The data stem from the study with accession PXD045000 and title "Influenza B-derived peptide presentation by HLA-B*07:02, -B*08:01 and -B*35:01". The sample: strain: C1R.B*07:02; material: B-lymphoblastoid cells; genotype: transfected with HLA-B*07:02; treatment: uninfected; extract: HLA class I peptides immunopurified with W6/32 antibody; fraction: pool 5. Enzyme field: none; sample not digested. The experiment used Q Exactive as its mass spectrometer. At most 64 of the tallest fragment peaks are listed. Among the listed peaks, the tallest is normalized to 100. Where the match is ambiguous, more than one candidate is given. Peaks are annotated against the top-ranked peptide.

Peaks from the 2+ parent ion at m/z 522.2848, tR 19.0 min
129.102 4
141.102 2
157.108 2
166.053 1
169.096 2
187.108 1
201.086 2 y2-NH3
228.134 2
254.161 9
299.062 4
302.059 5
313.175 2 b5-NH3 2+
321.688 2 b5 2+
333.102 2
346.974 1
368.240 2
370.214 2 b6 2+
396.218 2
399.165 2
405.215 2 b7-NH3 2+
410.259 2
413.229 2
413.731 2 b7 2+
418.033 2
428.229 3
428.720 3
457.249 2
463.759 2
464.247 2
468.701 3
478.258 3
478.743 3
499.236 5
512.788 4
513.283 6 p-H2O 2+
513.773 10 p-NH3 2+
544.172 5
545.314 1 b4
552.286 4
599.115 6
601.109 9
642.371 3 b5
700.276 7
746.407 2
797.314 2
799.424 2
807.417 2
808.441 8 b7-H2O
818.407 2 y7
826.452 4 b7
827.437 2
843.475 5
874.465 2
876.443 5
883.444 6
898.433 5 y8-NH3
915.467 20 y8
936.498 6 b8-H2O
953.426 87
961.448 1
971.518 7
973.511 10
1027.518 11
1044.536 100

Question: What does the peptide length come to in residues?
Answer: Residues: 9.

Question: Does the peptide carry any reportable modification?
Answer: No modification to report.

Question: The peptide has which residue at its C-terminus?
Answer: Alanine, A.

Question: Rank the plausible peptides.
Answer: KPRYPPSQA, high, 99%